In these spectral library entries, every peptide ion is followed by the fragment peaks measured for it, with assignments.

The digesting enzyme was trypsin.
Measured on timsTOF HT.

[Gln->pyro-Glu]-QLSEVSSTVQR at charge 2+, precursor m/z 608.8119
217.08	4	int SE
294.15	6	b3-H2O
312.15	3	b3
316.15	3	int SEV
316.16	3	?
380.20	3	y7-NH3(2+)
402.25	6	y3
413.20	8	a4
423.18	15	b4-H2O
441.20	30	b4
503.29	9	y4
512.28	4	?
519.31	3	?
540.26	6	b5
590.33	31	y5
659.34	3	?
659.35	4	y6-H2O
660.34	4	?
677.36	100	y6
703.44	3	?
703.46	3	?
776.43	18	y7
887.46	3	y8-H2O
992.50	3	y9
Posterior probability: 99%

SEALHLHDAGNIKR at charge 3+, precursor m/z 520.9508
387.55	18	?
394.70	14	b7(2+)
448.93	20	?
449.59	13	?
487.73	13	b9(2+)
488.24	13	b9(2+)+i
490.26	13	?
503.23	15	int HLHD
503.78	16	y9-NH3(2+)
507.26	18	?
510.27	14	?
577.95	13	?
587.36	18	y5
637.36	50	y11(2+)
658.41	15	y6
672.87	21	?
672.88	66	y12(2+)
695.38	14	?
773.43	33	y7
810.38	30	?
910.48	19	y8
1160.63	72	y10
1345.75	100	?
Posterior probability: 99%